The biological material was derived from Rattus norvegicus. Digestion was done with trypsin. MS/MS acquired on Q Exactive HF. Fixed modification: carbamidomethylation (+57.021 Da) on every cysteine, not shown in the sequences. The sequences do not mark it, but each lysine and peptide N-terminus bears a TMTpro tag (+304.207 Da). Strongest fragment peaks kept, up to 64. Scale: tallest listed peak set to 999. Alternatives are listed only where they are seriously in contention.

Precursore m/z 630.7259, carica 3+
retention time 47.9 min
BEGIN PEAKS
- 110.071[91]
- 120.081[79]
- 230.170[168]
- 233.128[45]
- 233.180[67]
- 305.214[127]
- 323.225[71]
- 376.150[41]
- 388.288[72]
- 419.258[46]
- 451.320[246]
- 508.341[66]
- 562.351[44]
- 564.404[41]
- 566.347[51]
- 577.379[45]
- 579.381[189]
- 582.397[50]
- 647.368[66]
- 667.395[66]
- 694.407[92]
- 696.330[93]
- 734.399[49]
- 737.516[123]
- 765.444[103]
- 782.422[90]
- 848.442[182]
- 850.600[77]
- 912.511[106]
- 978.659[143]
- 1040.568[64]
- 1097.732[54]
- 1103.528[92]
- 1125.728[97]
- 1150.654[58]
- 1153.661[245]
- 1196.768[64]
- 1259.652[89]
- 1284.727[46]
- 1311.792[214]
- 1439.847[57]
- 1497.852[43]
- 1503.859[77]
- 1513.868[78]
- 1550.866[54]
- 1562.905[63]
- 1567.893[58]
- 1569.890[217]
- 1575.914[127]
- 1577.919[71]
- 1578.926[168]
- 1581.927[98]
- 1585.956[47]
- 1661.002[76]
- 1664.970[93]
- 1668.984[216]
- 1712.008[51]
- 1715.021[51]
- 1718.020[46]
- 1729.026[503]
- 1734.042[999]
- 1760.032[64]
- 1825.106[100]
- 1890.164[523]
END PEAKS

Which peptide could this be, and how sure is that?
KIQFADQK - 99%

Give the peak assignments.
120.08 -> imm(F); 305.21 -> whole tag; 451.32 -> y1+; 562.35 -> y2-NH3+; 579.38 -> y2+; 694.41 -> y3+; 737.52 -> b1+; 765.44 -> y4+; 850.60 -> b2+; 912.51 -> y5+; 978.66 -> b3+; 1040.57 -> y6+; 1097.73 -> a4+; 1125.73 -> b4+; 1153.66 -> y7+; 1196.77 -> b5+; 1311.79 -> b6+; 1439.85 -> b7+; 1890.16 -> parent+

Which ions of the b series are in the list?
b1, b2, b3, b4, b5, b6 and b7.

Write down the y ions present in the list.
y1, y2, y3, y4, y5, y6 and y7.

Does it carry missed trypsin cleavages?
1 missed: after K1.

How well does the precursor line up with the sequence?
The deviation from the calculated m/z of 630.7258 is +0.1 ppm.